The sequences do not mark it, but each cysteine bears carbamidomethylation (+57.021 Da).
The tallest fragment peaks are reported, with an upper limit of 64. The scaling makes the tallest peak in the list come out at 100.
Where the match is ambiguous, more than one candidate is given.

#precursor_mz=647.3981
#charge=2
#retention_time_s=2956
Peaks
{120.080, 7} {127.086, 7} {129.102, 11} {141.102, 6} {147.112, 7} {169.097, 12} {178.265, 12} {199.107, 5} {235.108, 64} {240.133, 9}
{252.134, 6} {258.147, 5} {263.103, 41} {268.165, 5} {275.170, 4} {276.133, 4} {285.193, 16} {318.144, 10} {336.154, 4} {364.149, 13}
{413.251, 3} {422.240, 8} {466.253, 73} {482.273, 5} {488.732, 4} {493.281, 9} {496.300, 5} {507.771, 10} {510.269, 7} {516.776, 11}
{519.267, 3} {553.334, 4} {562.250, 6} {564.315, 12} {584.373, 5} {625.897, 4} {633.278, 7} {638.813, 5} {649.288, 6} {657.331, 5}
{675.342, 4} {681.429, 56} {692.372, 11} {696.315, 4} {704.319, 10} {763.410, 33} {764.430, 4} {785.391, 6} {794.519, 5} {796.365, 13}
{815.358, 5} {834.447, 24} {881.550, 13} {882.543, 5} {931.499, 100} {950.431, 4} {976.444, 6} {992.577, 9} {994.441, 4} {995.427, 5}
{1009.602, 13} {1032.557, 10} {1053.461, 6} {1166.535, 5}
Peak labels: 147.112 -> y1 +K | 584.373 -> y6 | 681.429 -> y7 +P | 794.519 -> y8 +L | 881.550 -> y9 +S | 1009.602 -> y10 +Q | 285.193 -> b2 +LK(carb) | 413.251 -> b3 +Q | 129.102 -> y1-H2O | 992.577 -> y10-NH3 | 496.300 -> y10-H2O^2 | 268.165 -> b2-NH3 | 482.273 -> b4-H2O
Candidate: LK(carb)QSLPPGLAVK
Chance of being right: 90%
Competing matches: -
PTMs: carbamylation on K2
Formula: C59H104N16O16
Error: +0.0 ppm
Matched intensity: 19%
Taxon: Mus musculus
Measured neutral mass: 1292.782 Da
Order not shown by the fragments: L1-K2, P7-V11

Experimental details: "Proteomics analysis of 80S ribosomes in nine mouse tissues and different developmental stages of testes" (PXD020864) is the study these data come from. The sample material stems from Mus musculus. Conditions of this sample: material: testis; time: adult; extract: 80S ribosome (monosome) proteins. Digestion protease: trypsin. The mass spectrometer used was Orbitrap Fusion Lumos, with HCD as the fragmentation method.